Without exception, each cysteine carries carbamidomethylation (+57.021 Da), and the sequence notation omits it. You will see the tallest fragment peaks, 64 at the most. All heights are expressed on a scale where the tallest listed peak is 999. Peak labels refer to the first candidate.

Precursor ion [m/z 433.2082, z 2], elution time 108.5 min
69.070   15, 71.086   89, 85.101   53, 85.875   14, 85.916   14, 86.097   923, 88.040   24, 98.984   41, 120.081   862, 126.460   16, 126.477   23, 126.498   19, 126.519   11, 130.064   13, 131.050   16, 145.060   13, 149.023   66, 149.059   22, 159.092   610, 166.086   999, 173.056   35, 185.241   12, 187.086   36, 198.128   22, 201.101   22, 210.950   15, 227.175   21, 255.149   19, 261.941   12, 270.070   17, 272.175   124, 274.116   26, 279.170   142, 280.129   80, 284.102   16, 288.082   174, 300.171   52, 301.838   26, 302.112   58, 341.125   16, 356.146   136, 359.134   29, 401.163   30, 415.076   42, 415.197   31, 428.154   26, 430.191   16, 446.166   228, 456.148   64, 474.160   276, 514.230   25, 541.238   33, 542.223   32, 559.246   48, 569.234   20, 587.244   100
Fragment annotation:
L/I immonium	86.097
a(1)	88.040
F immonium	120.081
a(2)	145.060
W immonium	159.092
y(1)	166.086
b(2)	173.056
int. IL	227.175
b(3)-H2O	270.070
int. WI-CO	272.175
int. DW-CO	274.116
y(2)	279.170
b(3)	288.082
int. WI	300.171
int. DW	302.112
int. GDW	359.134
int. DWI	415.197
a(4)	446.166
b(4)-H2O	456.148
b(4)	474.160
a(5)	559.246
b(5)-H2O	569.234
b(5)	587.244
ID: DGDWILF
Estimated confidence: high
Formula: C42H56N8O12 | Error: +0.1 ppm | Matched intensity: 83% | Bonds covered: 5 of 6 | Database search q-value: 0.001 | Organism: Sordaria macrospora | Observed mass: 864.402 Da | Cleavage: one end was not made by the enzyme

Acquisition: In terms of species, the sample is from Sordaria macrospora. Recorded for this sample: strain: R19027 (wild type); genotype: wild type; genome: PRJNA391581; material: mycelium; time: 7 days; medium: BMM liquid medium; method: trypsin digestion, pH 8. Proteins were proteolysed with trypsin.